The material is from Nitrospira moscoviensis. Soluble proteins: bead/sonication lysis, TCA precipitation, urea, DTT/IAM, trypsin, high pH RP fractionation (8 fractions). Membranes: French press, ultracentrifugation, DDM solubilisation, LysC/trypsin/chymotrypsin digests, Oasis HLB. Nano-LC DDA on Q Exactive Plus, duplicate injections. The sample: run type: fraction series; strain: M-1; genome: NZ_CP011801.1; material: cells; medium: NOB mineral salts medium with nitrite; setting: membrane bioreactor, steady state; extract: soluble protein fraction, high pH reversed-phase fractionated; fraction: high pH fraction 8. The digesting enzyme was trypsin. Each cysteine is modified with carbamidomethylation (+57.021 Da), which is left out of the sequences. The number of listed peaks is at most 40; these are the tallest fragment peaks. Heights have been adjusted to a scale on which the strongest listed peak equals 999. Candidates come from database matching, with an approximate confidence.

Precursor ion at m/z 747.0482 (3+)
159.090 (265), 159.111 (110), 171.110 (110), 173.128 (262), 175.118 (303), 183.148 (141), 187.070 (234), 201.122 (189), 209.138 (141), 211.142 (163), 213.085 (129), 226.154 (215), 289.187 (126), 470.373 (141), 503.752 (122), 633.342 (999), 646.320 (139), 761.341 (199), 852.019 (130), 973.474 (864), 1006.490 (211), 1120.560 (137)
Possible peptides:
- ISPQHVETNIVIFDVEDQR | 0.90
Calculated monoisotopic mass: 2238.1281 Da | Precursor error: -2.4 ppm | Matched intensity: 29% | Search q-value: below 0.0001 | From protein: L-allo-threonine aldolase (ltaA, A0A0K2GAZ3) | Position in protein: 274-292 | Taxon: Nitrospira moscoviensis | Neutral mass: 2238.123 Da | Residues whose order the peaks leave open: I1-S2, P3-N9, V11-F13, V15-Q18
Ion assignments:
y1 175.12
y5 646.32
y6 761.34
y9 1120.56
b2 201.12
b9 1006.49
b9^2+ 503.75
a2 173.13